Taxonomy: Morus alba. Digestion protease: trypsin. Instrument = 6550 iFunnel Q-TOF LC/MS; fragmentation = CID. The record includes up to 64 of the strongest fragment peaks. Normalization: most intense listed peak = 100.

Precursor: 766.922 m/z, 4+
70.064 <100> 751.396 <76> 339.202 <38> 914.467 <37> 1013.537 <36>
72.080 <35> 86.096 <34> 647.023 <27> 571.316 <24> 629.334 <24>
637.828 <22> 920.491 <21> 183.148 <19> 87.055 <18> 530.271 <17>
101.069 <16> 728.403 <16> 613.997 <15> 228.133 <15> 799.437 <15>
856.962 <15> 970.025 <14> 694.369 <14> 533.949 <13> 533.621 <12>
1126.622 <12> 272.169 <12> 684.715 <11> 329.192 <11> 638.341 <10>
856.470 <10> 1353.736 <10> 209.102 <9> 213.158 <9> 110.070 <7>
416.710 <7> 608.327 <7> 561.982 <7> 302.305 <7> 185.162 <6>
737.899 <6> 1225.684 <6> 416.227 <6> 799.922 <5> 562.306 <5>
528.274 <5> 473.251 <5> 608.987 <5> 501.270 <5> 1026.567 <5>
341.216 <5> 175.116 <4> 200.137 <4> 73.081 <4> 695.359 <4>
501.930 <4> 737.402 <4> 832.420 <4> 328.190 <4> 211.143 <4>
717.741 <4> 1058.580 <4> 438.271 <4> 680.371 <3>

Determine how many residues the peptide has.
Number of residues: 28.

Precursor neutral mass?
From (m/z − 1.00728) × 4 we get 3063.659 Da.

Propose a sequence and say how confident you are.
* HAMEIIHLLTDLNPIQVIVDAVVNSGPR (99%)

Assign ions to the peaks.
70.064 = Imm-P; 751.396 = b13^2; 339.202 = PIQ internal; 914.467 = y9; 1013.537 = y10; 72.080 = Imm-V; 86.096 = Imm-L/I; 647.023 = b17^3; 571.316 = b15^3; 629.334 = y6; 637.828 = b11^2; 920.491 = b16^2; 183.148 = PI-CO internal; 87.055 = Imm-N; 530.271 = y5; 101.069 = Imm-Q; 728.403 = y7; 613.997 = b16^3; 228.133 = LN internal; 799.437 = y8; 970.025 = b17^2; 694.369 = b12^2; 533.621 = b14^3; 1126.622 = y11; 272.169 = y2; 684.715 = b18^3; 329.192 = y3; 856.470 = b15^2; 1353.736 = y13; 209.102 = b2; 213.158 = VI internal; 110.070 = Imm-H; 416.710 = b7^2; 1225.684 = y12; 416.227 = y4; 799.922 = b14^2; 473.251 = b8^2; 501.270 = b13^3; 1026.567 = b18^2; 341.216 = IQV internal; 175.116 = y1; 695.359 = b6; 832.420 = b7; 211.143 = PI internal; 717.741 = b19^3; 1058.580 = b9; 438.271 = LNPI internal

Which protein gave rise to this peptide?
40S ribosomal protein S5 (L484_012437, W9RQK6, Morus notabilis), residues 95 to 122 (shared; other genes: 1).